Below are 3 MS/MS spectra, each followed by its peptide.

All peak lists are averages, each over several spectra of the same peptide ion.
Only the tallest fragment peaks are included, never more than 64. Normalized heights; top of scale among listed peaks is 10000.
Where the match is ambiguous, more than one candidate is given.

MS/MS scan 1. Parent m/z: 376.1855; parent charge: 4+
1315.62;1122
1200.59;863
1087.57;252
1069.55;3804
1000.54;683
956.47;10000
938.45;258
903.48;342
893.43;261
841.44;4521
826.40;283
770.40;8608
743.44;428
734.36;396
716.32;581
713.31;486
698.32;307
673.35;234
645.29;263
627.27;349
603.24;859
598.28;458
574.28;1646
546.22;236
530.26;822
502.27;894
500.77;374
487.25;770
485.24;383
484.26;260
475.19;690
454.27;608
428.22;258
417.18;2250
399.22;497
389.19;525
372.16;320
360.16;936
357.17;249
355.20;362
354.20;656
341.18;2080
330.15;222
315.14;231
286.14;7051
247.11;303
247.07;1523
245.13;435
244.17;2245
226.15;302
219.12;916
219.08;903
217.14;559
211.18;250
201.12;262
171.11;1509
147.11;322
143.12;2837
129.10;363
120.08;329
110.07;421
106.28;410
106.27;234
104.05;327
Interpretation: GIDMLDAP(ox)VSGGEPK
Posterior probability: 99%
Runners-up: none
Modified residues: oxidation on P8
Formula: C63H104N16O24S
Share of listed intensity explained: 36%
Organism: Escherichia coli
Interpreted peaks: y1 147.11, y2 244.17, y5 487.25, y6 574.28, y7 673.35, b2 171.11, b3 286.14, b4 417.18, b5 530.26, b6 645.29, b7 716.32, y1-18 129.10, y2-18 226.15, y3-18 355.20, b6-18 627.27, b7-18 698.32, a2 143.12, a4 389.19, a5 502.27, int P(ox)VSG 357.17, int IDM 360.16, int DMLD 475.19, imm(M) 104.05

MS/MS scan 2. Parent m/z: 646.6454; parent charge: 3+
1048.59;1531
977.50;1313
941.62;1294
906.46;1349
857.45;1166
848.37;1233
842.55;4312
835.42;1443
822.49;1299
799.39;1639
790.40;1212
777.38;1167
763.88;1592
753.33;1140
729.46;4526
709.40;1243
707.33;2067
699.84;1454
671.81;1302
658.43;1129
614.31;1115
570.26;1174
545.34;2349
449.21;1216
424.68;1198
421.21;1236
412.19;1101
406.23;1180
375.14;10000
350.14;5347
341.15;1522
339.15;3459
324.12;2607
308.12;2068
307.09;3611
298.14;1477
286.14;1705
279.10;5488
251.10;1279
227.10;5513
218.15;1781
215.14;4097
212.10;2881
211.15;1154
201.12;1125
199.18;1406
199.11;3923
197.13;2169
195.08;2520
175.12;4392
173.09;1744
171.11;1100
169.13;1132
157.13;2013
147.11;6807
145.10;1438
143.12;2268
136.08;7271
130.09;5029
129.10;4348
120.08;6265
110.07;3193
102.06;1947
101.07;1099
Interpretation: NPEAIADVIAAGAETASTAK and a potassium ion in place of a proton (+37.956 Da), position not fixed by the fragments
Posterior probability: 99%
Runners-up: none
Organism: Escherichia coli
Interpreted peaks: y1 147.11, y2 218.15, y4 406.23, y9 835.42, y10 906.46, y11 977.50, y14(2+) 671.81, y16(2+) 763.88, y17(2+) 799.39, b2 212.10, b3 341.15, b4 412.19, b8 848.37, y1-18 129.10, y1-17 130.09, y2-17 201.12, y17-18(2+) 790.40, b2-17 195.08, b3-17 324.12, int PEA 298.14, imm(E) 102.06

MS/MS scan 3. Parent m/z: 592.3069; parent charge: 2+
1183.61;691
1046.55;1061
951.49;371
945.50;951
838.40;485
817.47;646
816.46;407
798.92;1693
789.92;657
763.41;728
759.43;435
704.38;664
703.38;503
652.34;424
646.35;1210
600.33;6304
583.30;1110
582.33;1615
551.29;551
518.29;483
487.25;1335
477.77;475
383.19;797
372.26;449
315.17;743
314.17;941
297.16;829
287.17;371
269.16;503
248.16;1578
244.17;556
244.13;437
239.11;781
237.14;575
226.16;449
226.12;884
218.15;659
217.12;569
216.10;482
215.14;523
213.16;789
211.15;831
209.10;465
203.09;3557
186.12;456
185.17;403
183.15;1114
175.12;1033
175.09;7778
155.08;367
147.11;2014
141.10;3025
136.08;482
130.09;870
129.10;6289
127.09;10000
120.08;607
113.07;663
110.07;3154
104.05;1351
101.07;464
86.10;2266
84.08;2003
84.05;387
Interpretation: HTGEIGAGNVTK
Posterior probability: 99%
Runners-up: none
Modified residues: none
Formula: C49H82N16O18
Share of listed intensity explained: 31%
Organism: Escherichia coli
Interpreted peaks: y1 147.11, y2 248.16, y5 518.29, y7 646.35, y8 759.43, y10 945.50, y11 1046.55, b2 239.11, y1-18 129.10, y1-17 130.09, y7-17(2+) 315.17, precursor-18(2+) 583.30, precursor 1183.61, imm(E-18) 84.05, imm(K-17) 84.08, imm(L/I) 86.10, imm(H) 110.07

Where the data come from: Derived from Escherichia coli. The experiment used HCD for fragmentation.